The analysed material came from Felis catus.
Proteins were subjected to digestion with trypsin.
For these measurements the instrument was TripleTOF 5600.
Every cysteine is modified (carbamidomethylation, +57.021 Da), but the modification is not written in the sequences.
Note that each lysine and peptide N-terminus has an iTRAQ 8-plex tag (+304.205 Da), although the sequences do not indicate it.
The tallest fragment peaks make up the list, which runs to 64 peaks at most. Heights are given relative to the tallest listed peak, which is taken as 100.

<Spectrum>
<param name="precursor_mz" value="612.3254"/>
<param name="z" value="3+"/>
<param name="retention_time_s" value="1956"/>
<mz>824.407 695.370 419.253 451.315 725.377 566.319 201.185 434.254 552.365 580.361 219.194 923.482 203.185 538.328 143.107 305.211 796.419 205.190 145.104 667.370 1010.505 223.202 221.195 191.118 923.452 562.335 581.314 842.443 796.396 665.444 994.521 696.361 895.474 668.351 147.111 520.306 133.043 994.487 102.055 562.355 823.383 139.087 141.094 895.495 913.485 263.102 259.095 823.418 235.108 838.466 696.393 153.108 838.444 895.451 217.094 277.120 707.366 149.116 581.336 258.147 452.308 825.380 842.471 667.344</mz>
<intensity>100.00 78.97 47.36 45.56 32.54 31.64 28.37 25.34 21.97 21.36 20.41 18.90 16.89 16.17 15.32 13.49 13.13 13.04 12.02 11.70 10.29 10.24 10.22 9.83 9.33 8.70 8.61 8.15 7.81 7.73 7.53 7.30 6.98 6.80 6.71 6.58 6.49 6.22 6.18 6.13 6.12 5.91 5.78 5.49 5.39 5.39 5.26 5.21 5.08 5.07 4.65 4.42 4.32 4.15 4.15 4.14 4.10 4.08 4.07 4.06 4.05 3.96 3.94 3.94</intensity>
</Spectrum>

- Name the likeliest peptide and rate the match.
  EFSGLGDCLTK
Posterior probability: 99%

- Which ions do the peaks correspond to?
  y1 = 451.315 | b4 = 725.377 | b1 = 434.254 | y2 = 552.365 | y5-NH3 = 923.482 | intact tag = 305.211 | b7 = 1010.505 | b2 = 581.314 | y3 = 665.444 | b6 = 895.474 | b3 = 668.351 | immonium C(cam) = 133.043 | immonium E = 102.055 | b5 = 838.466 | b4-H2O = 707.366

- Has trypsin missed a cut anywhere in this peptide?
  No missed cleavages.

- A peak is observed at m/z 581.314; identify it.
  The ion observed at m/z 581.314 is b2. It represents the first 2 residues (EF), charge 1+.

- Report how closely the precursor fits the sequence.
  We calculate m/z 612.3325, so the error is -11.6 ppm.